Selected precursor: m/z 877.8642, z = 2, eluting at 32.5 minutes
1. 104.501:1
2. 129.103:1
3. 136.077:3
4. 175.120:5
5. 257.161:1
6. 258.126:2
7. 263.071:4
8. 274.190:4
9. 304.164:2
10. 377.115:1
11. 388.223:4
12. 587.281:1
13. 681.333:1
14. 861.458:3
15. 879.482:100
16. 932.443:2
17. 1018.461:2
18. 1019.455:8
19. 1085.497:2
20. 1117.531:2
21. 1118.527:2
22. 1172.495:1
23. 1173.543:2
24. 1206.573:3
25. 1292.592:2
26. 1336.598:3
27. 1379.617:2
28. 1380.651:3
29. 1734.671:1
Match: M[Oxidation]DNSSSVSSYTFEER
Probability correct: 0.90
Mods: oxidation on M1; Mass error: +2.1 ppm; Cleavages seen: 7 of 14; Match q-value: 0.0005; Protein match: Probable alcohol acetyltransferase (IMO32, P53219); Species: Saccharomyces cerevisiae; Measured neutral mass: 1753.714 Da
Fragment annotation: 175.120 is y1, 304.164 is y2, 681.333 is y5, 1018.461 is y8, 1117.531 is y9, 263.071 is b2, 377.115 is b3, 136.077 is immonium Y, 1118.527 is y9 iso1

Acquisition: Derived from Saccharomyces cerevisiae. Experimental condition: material: mitochondria; genotype: wild type; method: Orbitrap Exploris 480, DDA positive mode. Proteins were digested with trypsin. Fragmentation | HCD.